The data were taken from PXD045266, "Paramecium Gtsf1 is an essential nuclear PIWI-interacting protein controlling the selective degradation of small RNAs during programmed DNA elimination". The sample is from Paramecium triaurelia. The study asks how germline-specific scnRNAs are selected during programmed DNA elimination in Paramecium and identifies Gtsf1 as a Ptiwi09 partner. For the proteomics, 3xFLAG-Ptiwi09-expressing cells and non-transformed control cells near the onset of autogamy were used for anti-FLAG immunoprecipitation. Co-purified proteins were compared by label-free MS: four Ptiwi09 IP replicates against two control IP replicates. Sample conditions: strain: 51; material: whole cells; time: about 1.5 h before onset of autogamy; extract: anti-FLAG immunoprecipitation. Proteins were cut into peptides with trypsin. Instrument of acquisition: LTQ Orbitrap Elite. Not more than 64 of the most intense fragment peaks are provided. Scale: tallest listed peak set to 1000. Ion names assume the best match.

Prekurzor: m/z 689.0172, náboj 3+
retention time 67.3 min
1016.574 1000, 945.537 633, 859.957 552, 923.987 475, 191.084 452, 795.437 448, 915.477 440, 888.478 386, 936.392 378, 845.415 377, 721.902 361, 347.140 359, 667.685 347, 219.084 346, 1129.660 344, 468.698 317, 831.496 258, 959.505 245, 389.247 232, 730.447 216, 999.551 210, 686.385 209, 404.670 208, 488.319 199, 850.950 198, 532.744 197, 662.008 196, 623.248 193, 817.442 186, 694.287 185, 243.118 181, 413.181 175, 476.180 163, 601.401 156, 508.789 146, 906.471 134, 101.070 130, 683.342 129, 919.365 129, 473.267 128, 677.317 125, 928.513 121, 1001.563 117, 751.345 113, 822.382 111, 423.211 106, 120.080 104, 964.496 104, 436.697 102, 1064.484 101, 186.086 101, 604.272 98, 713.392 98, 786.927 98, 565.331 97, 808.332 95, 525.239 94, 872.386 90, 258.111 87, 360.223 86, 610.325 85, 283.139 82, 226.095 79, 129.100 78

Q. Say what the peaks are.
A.
y3 389.247
y4 488.319
y5 601.401
y6 730.447
y7 831.496
y8 945.537
y8^2 473.267
y9 1016.574
y9^2 508.789
y10 1129.660
y10^2 565.331
y12^2 686.385
y13^2 721.902
y14^2 795.437
y15^2 859.957
y16^2 923.987
y17^2 959.505
b3 347.140
b4 476.180
b5 623.248
b6 694.287
b7 808.332
b8 936.392
y8-NH3 928.513
y9-NH3 999.551
y13-NH3^2 713.392
y14-NH3^2 786.927
y15-H2O^2 850.950
y16-NH3^2 915.477
b3-CH4SO 283.139
b8-CH4SO 872.386
b8-NH3 919.365
a2 191.084
precursor-CH4SO^3 667.685
precursor-NH3^3 683.342
int(AN) 186.086
int(QE) 258.111
imm Q 101.070
imm F 120.080

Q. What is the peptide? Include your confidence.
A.
  M[Oxidation]AQEFANQLANTEIVNKK [99%]

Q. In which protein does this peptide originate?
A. Uncharacterized protein (PSON_ATCC_30995.1.T0880154, A0A8S1PVU4, Paramecium sonneborni), residues 308 to 325.

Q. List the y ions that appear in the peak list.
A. y3, y4, y5, y6, y7, y8, y9, y10, y12, y13, y14, y15, y16 and y17.

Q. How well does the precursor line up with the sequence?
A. Computed m/z 689.0176, giving -0.6 ppm error.

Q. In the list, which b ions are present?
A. b3, b4, b5, b6, b7 and b8.